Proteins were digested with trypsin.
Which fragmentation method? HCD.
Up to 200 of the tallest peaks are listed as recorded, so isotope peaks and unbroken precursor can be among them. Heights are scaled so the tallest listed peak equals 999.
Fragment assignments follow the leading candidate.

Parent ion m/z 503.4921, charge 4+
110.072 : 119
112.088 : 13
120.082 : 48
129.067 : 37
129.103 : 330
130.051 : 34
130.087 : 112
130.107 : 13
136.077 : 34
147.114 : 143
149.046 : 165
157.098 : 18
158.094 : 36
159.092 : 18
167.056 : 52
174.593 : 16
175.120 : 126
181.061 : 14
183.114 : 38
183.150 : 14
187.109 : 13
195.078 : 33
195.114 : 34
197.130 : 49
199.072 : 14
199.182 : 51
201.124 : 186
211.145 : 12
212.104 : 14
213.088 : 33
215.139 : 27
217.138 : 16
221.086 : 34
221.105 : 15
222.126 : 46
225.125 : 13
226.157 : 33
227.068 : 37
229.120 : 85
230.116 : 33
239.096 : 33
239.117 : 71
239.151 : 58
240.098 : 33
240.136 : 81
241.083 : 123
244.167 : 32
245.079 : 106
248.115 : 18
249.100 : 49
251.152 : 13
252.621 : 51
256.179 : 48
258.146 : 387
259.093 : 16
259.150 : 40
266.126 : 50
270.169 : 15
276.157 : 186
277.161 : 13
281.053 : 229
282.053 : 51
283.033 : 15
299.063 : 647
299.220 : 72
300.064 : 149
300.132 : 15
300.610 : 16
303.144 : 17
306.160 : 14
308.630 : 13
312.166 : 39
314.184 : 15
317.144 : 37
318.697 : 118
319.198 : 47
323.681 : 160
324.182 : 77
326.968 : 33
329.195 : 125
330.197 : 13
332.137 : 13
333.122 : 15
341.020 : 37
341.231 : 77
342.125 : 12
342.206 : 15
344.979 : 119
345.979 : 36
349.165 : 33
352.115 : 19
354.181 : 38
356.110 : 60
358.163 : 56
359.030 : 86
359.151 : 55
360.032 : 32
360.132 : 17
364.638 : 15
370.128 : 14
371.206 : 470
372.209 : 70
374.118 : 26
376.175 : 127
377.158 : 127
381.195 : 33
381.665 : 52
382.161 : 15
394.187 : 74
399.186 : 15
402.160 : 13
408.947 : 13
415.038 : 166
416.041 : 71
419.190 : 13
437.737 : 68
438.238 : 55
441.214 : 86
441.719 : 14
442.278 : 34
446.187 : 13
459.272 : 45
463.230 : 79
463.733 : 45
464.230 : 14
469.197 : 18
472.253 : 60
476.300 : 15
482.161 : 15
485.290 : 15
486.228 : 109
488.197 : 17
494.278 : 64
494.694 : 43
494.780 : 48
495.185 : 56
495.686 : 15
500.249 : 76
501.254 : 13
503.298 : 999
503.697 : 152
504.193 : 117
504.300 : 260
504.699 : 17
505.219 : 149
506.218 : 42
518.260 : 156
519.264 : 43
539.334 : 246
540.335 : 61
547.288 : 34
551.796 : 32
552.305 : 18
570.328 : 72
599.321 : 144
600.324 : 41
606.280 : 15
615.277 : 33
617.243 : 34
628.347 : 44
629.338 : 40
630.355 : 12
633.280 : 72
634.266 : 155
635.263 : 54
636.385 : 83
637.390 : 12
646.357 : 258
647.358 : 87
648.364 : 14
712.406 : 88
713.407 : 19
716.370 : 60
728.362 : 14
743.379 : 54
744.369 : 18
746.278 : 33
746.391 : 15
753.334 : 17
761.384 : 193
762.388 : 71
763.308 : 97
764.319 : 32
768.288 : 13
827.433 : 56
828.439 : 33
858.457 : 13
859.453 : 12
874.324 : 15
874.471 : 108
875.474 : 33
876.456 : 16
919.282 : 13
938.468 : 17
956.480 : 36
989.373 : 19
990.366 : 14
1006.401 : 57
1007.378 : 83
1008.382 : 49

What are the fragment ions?
ion	m/z
y1	147.114
y2	276.157
y4	547.288
y5	646.357
y5^2	323.681
y6	761.384
y6^2	381.195
y7	874.471
y7^2	437.737
y8^2	494.278
y9^2	551.796
b3	394.187
y1-H2O	129.103
y1-NH3	130.087
y2-H2O	258.146
y5-H2O	628.347
y6-H2O	743.379
b2-H2O	239.117
b3-H2O	376.175
b3-NH3	377.158
b4-NH3	505.219
b4-H2O^2	252.621
b5-H2O	633.280
b5-NH3	634.266
b5-H2O^2	317.144
b6-NH3	763.308
b6-H2O^2	381.665
b6-NH3^2	382.161
b7-H2O^2	446.187
b8-H2O	1006.401
b8-NH3	1007.378
int. DIL	342.206
int. EDI	358.163
int. DVR	371.206
int. VRDE	500.249
Imm-H	110.072
Imm-R-NH3	112.088
y1-H2O+i	130.107
y2-H2O+i	259.150
y2+i	277.161
y5^2+i	324.182
int. DVR+i	372.209
y7^2+i	438.238
y8^2+i	494.780
int. VRDE+i	501.254
b4-NH3+i	506.218
b5-NH3+i	635.263
y5+i	647.358
y5+2i	648.364
y6+i	762.388
y7+i	875.474
b8-NH3+i	1008.382

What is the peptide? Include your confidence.
QQHQEEEDILDVRDEK, 0.99

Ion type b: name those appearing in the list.
b3.

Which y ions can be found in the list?
y1, y2, y4, y5, y6, y7, y8 and y9.